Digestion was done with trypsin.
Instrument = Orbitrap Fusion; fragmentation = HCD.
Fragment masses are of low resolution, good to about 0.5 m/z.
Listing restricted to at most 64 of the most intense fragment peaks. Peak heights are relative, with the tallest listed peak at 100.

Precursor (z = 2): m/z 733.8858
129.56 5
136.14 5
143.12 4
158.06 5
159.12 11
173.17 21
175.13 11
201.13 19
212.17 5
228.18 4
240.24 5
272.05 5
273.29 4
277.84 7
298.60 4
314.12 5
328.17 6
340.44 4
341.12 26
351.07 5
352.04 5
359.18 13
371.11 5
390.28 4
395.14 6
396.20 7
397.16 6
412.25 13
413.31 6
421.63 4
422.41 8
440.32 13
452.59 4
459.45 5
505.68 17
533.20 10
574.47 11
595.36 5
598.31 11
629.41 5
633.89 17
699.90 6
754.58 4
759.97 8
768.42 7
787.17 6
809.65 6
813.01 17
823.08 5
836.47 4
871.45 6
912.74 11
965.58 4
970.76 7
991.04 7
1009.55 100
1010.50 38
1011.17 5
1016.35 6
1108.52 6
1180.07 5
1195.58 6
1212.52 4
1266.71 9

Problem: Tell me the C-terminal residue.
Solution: The residue is arginine (R).

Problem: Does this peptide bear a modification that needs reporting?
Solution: No, none.

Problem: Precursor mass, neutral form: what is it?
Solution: 1465.757 Da, which is the difference m/z − 1.00728 multiplied by 2.

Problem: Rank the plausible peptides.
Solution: TVASVPEFAFKDR
Match confidence: high

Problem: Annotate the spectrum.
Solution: 175.13 -> y1; 1009.55 -> y8; 505.68 -> y8 2+; 1108.52 -> y9; 1195.58 -> y10; 598.31 -> y10 2+; 1266.71 -> y11; 633.89 -> y11 2+; 201.13 -> b2; 359.18 -> b4; 158.06 -> y1-NH3; 341.12 -> b4-H2O; 440.32 -> b5-H2O; 173.17 -> a2; 1010.50 -> y8 isotope

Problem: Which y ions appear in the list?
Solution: y1, y8, y9, y10 and y11.

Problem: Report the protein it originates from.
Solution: Diacylglycerol kinase (dmrA, A0A1S1P1D0), residues 54 to 66.